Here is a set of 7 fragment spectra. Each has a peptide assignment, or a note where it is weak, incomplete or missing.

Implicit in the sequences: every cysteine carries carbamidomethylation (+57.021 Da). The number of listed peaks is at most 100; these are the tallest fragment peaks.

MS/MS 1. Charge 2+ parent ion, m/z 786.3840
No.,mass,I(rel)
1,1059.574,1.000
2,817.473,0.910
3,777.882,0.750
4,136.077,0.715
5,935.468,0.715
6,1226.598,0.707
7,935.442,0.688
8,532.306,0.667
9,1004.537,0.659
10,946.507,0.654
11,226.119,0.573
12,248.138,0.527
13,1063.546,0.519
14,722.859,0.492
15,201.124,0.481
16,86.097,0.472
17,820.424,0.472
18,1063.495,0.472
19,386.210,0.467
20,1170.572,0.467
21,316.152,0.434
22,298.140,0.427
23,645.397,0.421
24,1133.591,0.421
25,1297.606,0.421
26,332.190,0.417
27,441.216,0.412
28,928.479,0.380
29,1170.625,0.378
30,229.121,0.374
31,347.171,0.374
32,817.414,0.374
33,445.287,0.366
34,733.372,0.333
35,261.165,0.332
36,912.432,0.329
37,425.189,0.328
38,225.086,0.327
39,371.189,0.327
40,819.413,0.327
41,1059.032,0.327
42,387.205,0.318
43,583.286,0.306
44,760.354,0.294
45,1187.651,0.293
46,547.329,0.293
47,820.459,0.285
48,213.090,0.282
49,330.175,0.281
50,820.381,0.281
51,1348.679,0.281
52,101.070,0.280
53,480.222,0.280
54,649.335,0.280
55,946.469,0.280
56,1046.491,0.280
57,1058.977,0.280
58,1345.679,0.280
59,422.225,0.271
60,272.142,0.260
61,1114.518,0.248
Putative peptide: none found

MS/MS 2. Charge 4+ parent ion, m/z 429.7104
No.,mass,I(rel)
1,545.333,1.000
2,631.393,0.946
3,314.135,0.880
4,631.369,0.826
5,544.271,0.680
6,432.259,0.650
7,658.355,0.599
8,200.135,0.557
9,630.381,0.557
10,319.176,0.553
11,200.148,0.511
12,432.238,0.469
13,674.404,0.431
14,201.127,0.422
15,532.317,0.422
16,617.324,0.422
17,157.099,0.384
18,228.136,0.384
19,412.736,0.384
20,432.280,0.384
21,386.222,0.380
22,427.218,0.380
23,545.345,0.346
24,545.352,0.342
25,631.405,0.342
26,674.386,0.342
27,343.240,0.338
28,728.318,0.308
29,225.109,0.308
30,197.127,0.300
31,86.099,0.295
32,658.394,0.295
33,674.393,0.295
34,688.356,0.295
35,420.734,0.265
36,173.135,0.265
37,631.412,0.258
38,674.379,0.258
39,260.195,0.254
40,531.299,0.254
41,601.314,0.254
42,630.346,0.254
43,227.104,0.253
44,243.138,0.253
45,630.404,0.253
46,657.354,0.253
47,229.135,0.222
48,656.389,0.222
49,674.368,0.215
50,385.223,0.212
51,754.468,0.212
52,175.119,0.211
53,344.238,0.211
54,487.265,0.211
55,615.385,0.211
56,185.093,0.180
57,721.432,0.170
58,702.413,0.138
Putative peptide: no confident match

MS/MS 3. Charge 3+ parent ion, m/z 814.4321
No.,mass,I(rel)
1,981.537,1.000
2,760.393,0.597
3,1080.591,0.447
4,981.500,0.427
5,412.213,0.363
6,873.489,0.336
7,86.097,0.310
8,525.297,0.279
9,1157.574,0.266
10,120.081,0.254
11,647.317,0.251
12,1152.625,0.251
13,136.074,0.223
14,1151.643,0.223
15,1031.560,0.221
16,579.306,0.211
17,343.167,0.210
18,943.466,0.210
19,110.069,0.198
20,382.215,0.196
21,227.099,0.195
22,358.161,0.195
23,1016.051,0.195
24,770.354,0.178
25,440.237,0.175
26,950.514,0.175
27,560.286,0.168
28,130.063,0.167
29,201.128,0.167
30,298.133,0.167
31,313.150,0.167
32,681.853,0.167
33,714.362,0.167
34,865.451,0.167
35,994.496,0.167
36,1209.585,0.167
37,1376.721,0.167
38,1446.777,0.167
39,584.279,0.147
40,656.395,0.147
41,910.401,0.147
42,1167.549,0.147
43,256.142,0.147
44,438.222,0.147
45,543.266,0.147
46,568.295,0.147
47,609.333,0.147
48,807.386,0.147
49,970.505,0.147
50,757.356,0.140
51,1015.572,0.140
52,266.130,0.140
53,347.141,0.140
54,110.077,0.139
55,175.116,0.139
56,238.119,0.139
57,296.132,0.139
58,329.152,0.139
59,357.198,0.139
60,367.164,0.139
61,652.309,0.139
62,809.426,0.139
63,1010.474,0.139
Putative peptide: SPASIEVVKPMEAASAILSQADAR - 0.90
Fragment matches: 86.10 is immonium L/I, 238.12 is b3-H2O, 343.17 is b4, 543.27 is y5-NH3, 560.29 is y5, 647.32 is y6, 873.49 is y8, 1031.56 is y10

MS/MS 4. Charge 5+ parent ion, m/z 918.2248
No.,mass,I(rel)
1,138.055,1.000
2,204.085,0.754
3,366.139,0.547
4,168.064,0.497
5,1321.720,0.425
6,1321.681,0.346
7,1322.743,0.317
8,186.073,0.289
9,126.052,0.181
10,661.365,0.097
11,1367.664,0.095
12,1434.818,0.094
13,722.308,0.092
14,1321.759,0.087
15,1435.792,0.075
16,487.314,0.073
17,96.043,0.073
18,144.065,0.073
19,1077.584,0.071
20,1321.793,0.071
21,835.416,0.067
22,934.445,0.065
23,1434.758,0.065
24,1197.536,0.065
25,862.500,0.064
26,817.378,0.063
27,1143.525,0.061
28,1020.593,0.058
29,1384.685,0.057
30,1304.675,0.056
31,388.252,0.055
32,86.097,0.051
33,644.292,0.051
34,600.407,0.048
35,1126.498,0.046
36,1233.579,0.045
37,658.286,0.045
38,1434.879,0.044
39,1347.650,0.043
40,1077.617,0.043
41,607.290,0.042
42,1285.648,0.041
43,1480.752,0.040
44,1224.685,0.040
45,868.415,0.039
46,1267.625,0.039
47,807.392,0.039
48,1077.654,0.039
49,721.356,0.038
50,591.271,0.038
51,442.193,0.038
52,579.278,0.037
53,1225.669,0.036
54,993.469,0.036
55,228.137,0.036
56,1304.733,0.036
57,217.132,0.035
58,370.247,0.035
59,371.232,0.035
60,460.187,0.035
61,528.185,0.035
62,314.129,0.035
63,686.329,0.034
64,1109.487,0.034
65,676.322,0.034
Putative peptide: no confident match

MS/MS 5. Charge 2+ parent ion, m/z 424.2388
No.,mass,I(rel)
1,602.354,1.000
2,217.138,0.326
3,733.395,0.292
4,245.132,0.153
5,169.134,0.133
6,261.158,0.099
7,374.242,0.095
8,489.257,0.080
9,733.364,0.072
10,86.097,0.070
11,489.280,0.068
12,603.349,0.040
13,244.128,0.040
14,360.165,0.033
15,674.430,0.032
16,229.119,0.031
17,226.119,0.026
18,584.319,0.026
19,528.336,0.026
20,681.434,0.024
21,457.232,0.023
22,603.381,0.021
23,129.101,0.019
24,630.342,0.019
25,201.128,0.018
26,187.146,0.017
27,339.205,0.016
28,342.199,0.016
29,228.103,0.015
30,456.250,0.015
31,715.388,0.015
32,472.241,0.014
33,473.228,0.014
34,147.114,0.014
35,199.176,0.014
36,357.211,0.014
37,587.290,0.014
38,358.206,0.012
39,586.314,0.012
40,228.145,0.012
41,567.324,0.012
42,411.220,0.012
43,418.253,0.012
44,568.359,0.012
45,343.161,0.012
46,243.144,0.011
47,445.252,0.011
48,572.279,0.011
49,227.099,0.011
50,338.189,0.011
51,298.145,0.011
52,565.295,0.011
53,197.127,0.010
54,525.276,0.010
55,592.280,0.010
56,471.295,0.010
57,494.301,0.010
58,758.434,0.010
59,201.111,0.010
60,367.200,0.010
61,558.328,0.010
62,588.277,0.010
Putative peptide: LMLDLNK with an M+1 precursor - 0.80; else other - 0.20
Fragment matches: 86.10 is immonium L/I, 147.11 is y1, 217.14 is a2, 229.12 is internal LD, 244.13 is y2-NH3, 245.13 is b2, 261.16 is y2, 343.16 is internal DLN, 357.21 is y3-NH3, 367.20 is y6++, 374.24 is y3, 456.25 is internal LDLN, 472.24 is y4-NH3, 602.35 is y5, 715.39 is y6-H2O, 733.40 is y6

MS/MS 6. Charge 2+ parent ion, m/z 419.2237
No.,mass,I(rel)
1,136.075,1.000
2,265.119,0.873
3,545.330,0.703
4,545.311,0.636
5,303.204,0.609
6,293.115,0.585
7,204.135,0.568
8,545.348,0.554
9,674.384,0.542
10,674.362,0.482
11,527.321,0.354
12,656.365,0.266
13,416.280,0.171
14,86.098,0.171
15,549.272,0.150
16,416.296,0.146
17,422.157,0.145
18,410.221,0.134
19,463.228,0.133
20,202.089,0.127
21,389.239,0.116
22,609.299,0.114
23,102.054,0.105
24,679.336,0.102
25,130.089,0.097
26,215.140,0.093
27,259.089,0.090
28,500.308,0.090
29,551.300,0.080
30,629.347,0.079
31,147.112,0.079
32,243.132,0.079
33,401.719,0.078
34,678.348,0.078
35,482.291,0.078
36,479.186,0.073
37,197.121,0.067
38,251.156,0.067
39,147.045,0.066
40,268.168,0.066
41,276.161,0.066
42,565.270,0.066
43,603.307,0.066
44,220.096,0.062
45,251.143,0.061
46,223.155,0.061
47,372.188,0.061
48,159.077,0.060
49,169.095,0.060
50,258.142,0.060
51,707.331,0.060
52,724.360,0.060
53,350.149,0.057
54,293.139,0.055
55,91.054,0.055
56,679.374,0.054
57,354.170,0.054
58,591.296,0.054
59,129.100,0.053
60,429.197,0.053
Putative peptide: YEVGLEK - 0.65; else other - 0.35
Fragment matches: 86.10 is immonium L/I, 102.05 is immonium E, 136.08 is immonium Y, 147.11 is y1, 215.14 is internal LE-CO, 243.13 is internal LE, 258.14 is y2-H2O, 265.12 is a2, 276.16 is y2, 293.12 is b2, 389.24 is y3, 410.22 is prec-H2O++, 527.32 is y5-H2O, 545.33 is y5, 656.37 is y6-H2O, 674.36 is y6

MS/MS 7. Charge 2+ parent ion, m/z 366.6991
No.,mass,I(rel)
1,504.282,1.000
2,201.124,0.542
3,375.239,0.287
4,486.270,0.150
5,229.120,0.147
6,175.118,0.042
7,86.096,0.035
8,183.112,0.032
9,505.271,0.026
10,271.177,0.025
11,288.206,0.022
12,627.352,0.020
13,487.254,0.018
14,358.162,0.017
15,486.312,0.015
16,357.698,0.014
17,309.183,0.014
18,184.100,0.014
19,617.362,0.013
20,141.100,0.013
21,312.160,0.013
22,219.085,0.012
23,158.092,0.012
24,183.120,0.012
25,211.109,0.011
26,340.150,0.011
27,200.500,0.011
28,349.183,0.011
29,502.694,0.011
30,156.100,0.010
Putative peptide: no reliable match

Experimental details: The sample derives from Homo sapiens. Proteolytic enzyme: trypsin. Mass spectrometer used: TripleTOF 5600.